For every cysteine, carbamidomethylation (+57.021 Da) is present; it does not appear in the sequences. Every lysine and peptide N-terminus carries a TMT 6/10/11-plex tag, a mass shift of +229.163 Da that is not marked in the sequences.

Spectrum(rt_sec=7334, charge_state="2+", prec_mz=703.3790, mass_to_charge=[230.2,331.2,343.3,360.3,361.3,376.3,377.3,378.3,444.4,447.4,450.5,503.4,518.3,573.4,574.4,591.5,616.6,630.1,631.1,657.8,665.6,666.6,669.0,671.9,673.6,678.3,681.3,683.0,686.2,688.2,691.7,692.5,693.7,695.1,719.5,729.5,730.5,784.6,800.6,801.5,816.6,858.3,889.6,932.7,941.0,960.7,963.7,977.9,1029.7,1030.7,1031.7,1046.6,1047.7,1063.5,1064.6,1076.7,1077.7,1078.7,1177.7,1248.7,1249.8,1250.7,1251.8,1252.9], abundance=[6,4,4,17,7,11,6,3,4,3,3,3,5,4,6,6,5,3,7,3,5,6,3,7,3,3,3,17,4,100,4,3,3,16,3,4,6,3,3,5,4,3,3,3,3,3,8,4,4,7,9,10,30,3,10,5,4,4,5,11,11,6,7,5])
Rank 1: ICILAMDGAGR (confidence 90%)
Formula: C56[13C]4H105N16[15N]O17S2 | Backbone bonds with an ion: 5 of 10 | Species: Homo sapiens | Measured neutral mass: 1404.743 Da
Assigned peaks:
- b1, 343.3
- y4, 360.3
- b2, 503.4
- b4, 729.5
- b5, 800.6
- b7, 1046.6
- y10, 1063.5

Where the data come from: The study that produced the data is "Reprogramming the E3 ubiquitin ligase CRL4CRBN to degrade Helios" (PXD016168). This sample is of Homo sapiens origin. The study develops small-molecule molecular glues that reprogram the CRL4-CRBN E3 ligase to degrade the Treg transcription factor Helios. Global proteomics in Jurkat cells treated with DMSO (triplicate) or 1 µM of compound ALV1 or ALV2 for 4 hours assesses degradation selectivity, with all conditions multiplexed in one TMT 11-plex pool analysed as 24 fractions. Conditions of this sample: run type: fraction series; strain: Jurkat; material: cells; health: T-cell acute lymphoblastic leukemia cell line; time: 4 hours; tmt channels: vehicle (DMSO) x3, ALV1 1 µM, ALV2 1 µM; fraction: 22. Proteolysis was carried out with trypsin. Precursors were fragmented using CID; instrument: Orbitrap Fusion Lumos. Fragment tolerance: 0.5 m/z.